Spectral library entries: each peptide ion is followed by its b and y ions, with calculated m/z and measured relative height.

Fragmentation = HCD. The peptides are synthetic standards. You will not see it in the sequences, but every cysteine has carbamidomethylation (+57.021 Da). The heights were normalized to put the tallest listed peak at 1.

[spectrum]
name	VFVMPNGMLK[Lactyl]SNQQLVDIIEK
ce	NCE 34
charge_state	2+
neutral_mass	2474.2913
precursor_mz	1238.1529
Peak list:
147.113 = 0.100 "y1" / 247.144 = 1.000 "b2" / 276.155 = 0.115 "y2" / 346.213 = 0.408 "b3" / 389.239 = 0.178 "y3" /
502.324 = 0.091 "y4" / 617.350 = 0.192 "y5" / 716.419 = 0.087 "y6" / 829.503 = 0.065 "y7" / 957.562 = 0.040 "y8" /
1000.030 = 0.064 "y17++" / 1085.620 = 0.043 "y9" / 1199.663 = 0.084 "y10" / 1286.695 = 0.181 "y11" / 1486.811 = 0.069 "y12" /
1599.895 = 0.085 "y13" / 1999.053 = 0.048 "y17"

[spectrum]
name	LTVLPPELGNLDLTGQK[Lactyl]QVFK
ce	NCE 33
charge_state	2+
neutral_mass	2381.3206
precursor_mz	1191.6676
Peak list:
147.113 = 0.078 "y1" / 215.139 = 0.197 "b2" / 294.181 = 0.274 "y2" / 314.207 = 0.245 "b3" / 393.250 = 0.153 "y3" /
427.292 = 0.048 "b4" / 521.308 = 0.070 "y4" / 524.344 = 0.017 "b5" / 721.424 = 0.062 "y5" / 750.440 = 0.028 "b7" /
760.409 = 0.008 "y13++" / 849.483 = 0.038 "y6" / 863.524 = 0.017 "b8" / 881.473 = 0.007 "y15++" / 906.504 = 0.188 "y7" /
929.999 = 0.078 "y16++" / 978.525 = 1.000 "y17++" / 1007.552 = 0.188 "y8" / 1035.068 = 0.009 "y18++" / 1120.636 = 0.211 "y9" /
1235.663 = 0.256 "y10" / 1348.747 = 0.087 "y11" / 1462.790 = 0.057 "y12" / 1519.812 = 0.167 "y13" / 1632.896 = 0.067 "y14" /
1761.938 = 0.037 "y15" / 1858.991 = 0.111 "y16" / 1956.044 = 0.269 "y17"

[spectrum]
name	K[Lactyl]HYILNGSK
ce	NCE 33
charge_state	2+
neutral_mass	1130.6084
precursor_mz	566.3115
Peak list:
147.113 = 0.163 "y1" / 234.145 = 0.107 "y2" / 291.166 = 0.127 "y3" / 338.182 = 1.000 "b2" / 405.209 = 0.202 "y4" /
466.253 = 0.457 "y8++" / 501.246 = 0.285 "b3" / 518.293 = 0.220 "y5" / 614.330 = 0.163 "b4" / 631.377 = 0.224 "y6" /
727.414 = 0.099 "b5" / 794.441 = 0.799 "y7" / 841.457 = 0.044 "b6" / 898.478 = 0.060 "b7" / 931.500 = 0.149 "y8"

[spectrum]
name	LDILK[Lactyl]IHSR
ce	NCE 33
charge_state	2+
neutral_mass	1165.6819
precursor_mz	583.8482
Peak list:
175.119 = 0.247 "y1" / 229.118 = 0.352 "b2" / 262.151 = 0.227 "y2" / 342.202 = 0.336 "b3" / 356.709 = 0.106 "y5++" /
399.210 = 0.418 "y3" / 413.251 = 0.248 "y6++" / 455.286 = 0.052 "b4" / 469.793 = 0.183 "y7++" / 512.294 = 0.697 "y4" /
527.306 = 0.071 "y8++" / 655.403 = 0.065 "b5" / 712.410 = 1.000 "y5" / 825.494 = 0.850 "y6" / 938.578 = 0.276 "y7" /
1053.605 = 0.267 "y8"

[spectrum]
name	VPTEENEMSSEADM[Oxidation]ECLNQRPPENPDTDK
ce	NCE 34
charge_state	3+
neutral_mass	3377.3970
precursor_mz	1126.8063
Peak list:
147.113 = 0.345 "y1" / 197.128 = 0.400 "b2" / 363.187 = 0.486 "y3" / 575.267 = 0.826 "y5" / 1012.458 = 1.000 "y9"

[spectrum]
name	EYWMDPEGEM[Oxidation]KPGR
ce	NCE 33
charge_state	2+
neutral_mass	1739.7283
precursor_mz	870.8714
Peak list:
175.119 = 0.132 "y1" / 232.140 = 0.011 "y2" / 293.113 = 0.284 "b2" / 329.193 = 0.336 "y3" / 457.288 = 0.055 "y4" /
460.219 = 0.010 "y8++" / 479.193 = 0.222 "b3" / 508.745 = 0.396 "y9++" / 566.259 = 0.075 "y10++" / 604.324 = 0.059 "y5" /
610.233 = 0.020 "b4" / 631.779 = 0.044 "y11++" / 724.818 = 0.069 "y12++" / 725.260 = 0.019 "b5" / 733.366 = 0.017 "y6" /
790.388 = 0.155 "y7" / 806.350 = 0.013 "y13++" / 919.430 = 0.071 "y8" / 1016.483 = 1.000 "y9" / 1131.510 = 0.319 "y10" /
1262.550 = 0.201 "y11" / 1448.630 = 0.035 "y12"